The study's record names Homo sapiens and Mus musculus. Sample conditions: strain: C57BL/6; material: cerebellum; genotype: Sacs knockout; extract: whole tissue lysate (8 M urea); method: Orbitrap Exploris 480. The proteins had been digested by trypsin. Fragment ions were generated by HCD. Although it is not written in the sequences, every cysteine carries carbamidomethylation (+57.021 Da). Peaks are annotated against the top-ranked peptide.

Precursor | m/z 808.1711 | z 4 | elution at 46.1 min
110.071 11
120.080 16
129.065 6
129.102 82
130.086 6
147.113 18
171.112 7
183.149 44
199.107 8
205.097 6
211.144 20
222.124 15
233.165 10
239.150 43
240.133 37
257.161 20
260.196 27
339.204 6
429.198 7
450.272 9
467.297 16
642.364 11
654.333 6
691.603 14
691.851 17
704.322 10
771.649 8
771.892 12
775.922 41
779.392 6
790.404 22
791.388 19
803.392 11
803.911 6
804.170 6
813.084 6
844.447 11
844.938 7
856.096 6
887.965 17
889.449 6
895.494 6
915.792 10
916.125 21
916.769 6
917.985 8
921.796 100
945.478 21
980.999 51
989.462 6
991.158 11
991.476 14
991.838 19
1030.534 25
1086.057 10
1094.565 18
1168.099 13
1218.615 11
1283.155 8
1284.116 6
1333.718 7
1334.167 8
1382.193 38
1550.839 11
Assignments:
110.071: Imm-H
120.080: b2-H2O^2+
129.102: y1-H2O
130.086: y1-NH3
147.113: y1
171.112: VA internal
183.149: PI-CO internal
199.107: PT internal
211.144: PI internal
239.150: b2-H2O
240.133: b2-NH3
257.161: b2
260.196: y2
339.204: QPI internal
429.198: PTET internal
450.272: b4-NH3
467.297: b4
642.364: y6
654.333: y18^3+
704.322: PTETFQ internal
771.892: b14^2+
775.922: y14^2+
803.911: p-NH3^4+
844.447: y15^2+
887.965: y16^2+
889.449: y24^3+
895.494: b8
921.796: y25^3+
945.478: y17^2+
980.999: y18^2+
991.838: y27^3+
1030.534: y19^2+
1086.057: y20-NH3^2+
1094.565: y20^2+
1168.099: y21^2+
1218.615: y22^2+
1283.155: y23^2+
1334.167: b24-H2O^2+
1382.193: y25^2+
1550.839: y14
Suggested sequence: KQPIPTETFQVADSHPEVAQRVEPMGPLK, 0.99
Monoisotopic mass: 3228.6601 Da | Error: -1.5 ppm | Matched intensity: 77% | Bond coverage: 16 of 28 | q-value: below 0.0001 | From protein: Semaphorin-7A (Sema7a, Q9QUR8) | Position in protein: 368-396